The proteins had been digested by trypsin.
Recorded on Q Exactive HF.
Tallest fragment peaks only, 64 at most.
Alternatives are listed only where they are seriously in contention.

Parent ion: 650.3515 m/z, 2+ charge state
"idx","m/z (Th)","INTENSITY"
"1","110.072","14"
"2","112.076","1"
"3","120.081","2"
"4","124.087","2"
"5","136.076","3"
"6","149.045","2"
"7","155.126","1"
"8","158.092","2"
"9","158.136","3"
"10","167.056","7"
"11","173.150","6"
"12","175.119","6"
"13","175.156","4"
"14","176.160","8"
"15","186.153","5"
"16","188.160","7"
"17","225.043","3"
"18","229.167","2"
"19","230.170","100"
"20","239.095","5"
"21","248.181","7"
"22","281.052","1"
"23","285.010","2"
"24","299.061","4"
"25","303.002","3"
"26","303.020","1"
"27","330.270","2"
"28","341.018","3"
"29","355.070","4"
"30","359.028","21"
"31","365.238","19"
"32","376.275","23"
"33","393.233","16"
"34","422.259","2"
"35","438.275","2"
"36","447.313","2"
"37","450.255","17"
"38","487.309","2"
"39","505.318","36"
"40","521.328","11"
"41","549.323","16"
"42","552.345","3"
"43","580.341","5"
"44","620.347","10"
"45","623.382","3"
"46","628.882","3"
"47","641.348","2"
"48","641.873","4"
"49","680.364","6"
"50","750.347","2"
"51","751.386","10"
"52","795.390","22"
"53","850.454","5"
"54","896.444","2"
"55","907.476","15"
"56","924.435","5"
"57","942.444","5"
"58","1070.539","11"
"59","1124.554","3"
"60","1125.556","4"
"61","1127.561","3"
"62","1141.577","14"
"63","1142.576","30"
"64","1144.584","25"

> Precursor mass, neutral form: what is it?
Evaluating 2 × (m/z − 1.00728) gives 1298.688 Da.

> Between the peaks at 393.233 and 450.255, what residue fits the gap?
Spacing 57.022 -> glycine (G), residue mass 57.021.

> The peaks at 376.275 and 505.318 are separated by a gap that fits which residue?
Gap: 129.043 | Match: glutamate (E) | Residue mass: 129.043

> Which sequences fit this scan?
[TMT6plex]-YGVMDEK[TMT6plex]
Assignment confidence: 99%

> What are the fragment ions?
136.076 -> imm. Y; 230.170 -> intact tag; 365.238 -> a1; 376.275 -> y1; 393.233 -> b1; 422.259 -> a2; 450.255 -> b2; 487.309 -> y2-18; 505.318 -> y2; 521.328 -> a3; 549.323 -> b3; 620.347 -> y3; 641.348 -> parent-18^2+; 680.364 -> b4; 751.386 -> y4; 795.390 -> b5; 850.454 -> y5; 896.444 -> a6; 907.476 -> y6; 924.435 -> b6

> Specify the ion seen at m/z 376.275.
The peak at m/z 376.275 comes from y1, that is, the last residue (K), charge 1+.

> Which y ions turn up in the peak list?
y1, y2, y3, y4, y5 and y6.